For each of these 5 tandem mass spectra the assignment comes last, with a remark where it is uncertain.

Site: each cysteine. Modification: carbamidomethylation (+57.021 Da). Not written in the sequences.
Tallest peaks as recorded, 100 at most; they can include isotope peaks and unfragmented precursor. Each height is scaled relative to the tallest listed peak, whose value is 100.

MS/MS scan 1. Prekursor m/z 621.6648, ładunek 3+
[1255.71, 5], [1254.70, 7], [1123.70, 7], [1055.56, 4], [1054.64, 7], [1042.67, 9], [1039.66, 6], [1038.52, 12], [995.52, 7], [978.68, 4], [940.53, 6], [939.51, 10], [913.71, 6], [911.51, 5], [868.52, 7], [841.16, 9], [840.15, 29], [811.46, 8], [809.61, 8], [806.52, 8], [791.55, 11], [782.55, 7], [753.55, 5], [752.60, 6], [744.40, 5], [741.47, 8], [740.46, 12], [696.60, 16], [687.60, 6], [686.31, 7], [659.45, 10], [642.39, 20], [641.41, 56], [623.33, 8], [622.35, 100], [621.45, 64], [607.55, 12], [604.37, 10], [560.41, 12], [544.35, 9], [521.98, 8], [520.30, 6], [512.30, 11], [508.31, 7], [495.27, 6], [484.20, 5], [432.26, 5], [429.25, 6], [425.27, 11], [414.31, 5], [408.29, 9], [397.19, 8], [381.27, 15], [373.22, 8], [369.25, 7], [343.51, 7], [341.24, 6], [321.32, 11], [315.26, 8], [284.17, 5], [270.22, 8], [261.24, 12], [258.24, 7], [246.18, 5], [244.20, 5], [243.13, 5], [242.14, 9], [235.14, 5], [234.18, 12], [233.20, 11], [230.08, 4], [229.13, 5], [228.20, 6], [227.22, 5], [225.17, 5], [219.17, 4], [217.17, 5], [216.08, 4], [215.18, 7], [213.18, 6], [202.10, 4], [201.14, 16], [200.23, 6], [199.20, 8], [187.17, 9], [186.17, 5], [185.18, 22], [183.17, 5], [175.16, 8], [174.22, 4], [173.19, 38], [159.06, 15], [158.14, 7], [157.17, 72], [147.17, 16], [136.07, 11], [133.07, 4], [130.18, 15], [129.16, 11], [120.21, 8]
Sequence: AISSIHSLWQVPYFSK
Est. probability: 99%
From protein: Kinetochore-associated protein 1 (KNTC1, P50748)
What each peak is:
120.21	F immonium
129.16	y1-H2O
130.18	y1-NH3
136.07	Y immonium
147.17	y1
157.17	a2
159.06	W immonium
185.18	b2
217.17	y2-NH3
234.18	y2
321.32	y5^2
341.24	b4-H2O
381.27	y3
544.35	y4
641.41	y5
642.39	y5 iso1
696.60	y11^2
740.46	y6
741.47	y6 iso1
806.52	b14-H2O^2
809.61	b8
840.15	y14^2
868.52	y7
995.52	b9
1054.64	y8
1055.56	y8 iso1
1123.70	b10
1254.70	y10
1255.71	y10 iso1

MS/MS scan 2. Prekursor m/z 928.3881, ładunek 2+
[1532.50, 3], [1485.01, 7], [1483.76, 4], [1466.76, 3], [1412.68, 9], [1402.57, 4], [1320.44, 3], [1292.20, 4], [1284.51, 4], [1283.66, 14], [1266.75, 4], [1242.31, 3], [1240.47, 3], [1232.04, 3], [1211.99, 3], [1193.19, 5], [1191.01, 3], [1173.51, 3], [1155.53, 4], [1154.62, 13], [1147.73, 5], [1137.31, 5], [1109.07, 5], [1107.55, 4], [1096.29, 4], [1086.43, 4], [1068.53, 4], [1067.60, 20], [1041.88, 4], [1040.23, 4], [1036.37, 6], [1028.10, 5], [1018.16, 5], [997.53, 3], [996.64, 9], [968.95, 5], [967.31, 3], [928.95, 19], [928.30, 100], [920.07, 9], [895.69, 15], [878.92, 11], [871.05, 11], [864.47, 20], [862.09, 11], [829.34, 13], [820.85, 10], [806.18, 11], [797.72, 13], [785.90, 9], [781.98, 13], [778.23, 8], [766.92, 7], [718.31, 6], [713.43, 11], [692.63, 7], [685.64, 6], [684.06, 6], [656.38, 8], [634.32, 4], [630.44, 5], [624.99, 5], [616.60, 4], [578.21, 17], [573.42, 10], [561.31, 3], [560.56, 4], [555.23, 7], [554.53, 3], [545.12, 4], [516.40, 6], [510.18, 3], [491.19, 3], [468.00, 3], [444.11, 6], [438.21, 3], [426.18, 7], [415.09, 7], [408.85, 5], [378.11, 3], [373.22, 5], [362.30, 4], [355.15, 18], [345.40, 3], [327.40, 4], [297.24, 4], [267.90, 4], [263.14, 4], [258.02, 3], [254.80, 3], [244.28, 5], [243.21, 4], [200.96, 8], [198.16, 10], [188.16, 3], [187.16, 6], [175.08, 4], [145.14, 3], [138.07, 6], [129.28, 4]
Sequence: EGGEAEESATDTTSETNK
Est. probability: 99%
From protein: Phosphoprotein associated with glycosphingolipid-enriched microdomains 1 (PAG1, Q9NWQ8)
What each peak is:
129.28	y1-H2O
187.16	b2
243.21	y2-H2O
244.28	b3
355.15	b4-H2O
362.30	y3
373.22	b4
426.18	b5-H2O
444.11	b5
491.19	y4
555.23	b6-H2O
561.31	y5-NH3
573.42	b6
578.21	y5 or y11^2
895.69	y8
996.64	y9
997.53	y9 iso1
1067.60	y10
1068.53	y10 iso1
1154.62	y11
1155.53	y11 iso1
1283.66	y12
1284.51	y12 iso1
1412.68	y13
1483.76	y14

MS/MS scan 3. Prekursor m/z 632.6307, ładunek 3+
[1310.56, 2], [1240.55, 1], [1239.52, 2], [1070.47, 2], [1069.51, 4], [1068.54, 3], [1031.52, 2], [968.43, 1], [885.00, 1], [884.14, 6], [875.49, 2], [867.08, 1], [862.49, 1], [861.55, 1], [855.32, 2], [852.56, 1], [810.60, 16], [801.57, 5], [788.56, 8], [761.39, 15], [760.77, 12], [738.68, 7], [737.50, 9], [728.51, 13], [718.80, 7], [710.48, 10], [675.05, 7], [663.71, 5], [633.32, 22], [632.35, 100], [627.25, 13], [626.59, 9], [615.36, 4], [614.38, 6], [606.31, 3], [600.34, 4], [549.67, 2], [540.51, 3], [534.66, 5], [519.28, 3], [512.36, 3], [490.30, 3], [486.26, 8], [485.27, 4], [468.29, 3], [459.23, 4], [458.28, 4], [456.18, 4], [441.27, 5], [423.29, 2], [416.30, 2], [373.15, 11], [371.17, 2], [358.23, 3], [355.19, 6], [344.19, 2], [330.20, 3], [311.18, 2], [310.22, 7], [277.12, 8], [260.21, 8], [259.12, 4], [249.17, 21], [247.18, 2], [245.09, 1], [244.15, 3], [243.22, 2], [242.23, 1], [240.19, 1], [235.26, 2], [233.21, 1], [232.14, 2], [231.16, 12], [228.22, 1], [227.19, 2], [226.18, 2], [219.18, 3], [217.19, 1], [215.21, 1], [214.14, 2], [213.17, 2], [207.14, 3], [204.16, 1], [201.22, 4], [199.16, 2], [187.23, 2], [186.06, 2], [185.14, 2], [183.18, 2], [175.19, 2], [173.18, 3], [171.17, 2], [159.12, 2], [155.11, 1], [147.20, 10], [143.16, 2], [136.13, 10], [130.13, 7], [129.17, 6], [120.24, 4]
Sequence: EEGSGSSALFWTPSGEVR
Est. probability: 90%
From protein: Oxysterol-binding protein-related protein 5 (OSBPL5, Q9H0X9)
What each peak is:
120.24	F immonium
159.12	W immonium
175.19	y1
231.16	a2
259.12	b2
373.15	y7^2
852.56	b17-H2O^2
861.55	b17^2
884.14	y17^2

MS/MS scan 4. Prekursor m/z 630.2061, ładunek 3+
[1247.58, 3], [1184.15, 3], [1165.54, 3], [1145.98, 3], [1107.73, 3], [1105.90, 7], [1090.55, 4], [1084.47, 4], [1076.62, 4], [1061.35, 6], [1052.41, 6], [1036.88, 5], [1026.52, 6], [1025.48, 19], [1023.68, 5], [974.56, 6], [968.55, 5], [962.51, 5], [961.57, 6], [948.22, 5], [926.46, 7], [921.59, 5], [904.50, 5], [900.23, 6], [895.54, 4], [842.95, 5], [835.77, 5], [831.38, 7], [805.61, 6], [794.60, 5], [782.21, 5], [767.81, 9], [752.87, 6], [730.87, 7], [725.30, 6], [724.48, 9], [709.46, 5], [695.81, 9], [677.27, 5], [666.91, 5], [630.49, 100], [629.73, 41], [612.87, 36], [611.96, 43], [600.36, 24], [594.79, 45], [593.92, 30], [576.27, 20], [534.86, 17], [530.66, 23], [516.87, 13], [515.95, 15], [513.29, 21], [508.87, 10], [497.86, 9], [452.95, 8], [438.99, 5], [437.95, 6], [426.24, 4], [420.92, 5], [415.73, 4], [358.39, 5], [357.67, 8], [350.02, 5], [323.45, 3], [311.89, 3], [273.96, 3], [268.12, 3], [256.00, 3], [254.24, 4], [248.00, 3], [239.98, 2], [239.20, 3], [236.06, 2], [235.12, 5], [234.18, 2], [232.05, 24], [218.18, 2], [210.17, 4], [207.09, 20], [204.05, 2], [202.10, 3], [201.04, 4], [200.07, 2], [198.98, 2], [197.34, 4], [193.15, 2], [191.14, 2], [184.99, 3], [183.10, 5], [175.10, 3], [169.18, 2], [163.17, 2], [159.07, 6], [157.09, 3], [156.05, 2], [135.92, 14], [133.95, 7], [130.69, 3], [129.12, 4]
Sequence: not identified

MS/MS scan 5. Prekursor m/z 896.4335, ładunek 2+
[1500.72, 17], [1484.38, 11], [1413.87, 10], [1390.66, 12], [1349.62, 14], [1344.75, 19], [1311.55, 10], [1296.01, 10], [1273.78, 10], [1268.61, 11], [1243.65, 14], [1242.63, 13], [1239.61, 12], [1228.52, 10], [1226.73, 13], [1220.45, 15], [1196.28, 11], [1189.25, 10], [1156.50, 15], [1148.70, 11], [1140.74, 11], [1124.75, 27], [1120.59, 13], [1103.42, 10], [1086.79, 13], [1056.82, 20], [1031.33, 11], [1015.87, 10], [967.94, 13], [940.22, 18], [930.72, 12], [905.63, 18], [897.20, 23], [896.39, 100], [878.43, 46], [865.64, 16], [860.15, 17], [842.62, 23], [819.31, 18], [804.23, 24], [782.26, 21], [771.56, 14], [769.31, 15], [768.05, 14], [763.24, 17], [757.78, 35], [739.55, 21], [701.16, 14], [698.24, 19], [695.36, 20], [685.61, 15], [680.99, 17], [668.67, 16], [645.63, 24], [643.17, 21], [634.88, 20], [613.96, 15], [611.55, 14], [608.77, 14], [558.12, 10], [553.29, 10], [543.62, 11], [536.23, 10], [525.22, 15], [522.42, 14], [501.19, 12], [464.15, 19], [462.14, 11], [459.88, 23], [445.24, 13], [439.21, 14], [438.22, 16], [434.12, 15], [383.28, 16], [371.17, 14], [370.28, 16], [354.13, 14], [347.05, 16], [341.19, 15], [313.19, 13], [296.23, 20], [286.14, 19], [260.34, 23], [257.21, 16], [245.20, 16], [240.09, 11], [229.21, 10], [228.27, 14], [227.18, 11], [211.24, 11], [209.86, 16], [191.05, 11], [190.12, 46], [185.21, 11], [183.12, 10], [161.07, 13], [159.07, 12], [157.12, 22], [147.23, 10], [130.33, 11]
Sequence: no reliable match

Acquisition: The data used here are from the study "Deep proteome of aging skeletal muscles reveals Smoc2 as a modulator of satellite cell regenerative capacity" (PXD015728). Source organism: Homo sapiens. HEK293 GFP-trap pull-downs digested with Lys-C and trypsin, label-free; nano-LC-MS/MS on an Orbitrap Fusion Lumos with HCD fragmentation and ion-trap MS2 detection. Cleavage enzyme: trypsin. The mass spectrometer used for acquisition was Orbitrap Fusion Lumos. Fragment masses are of low resolution, good to about 0.5 m/z.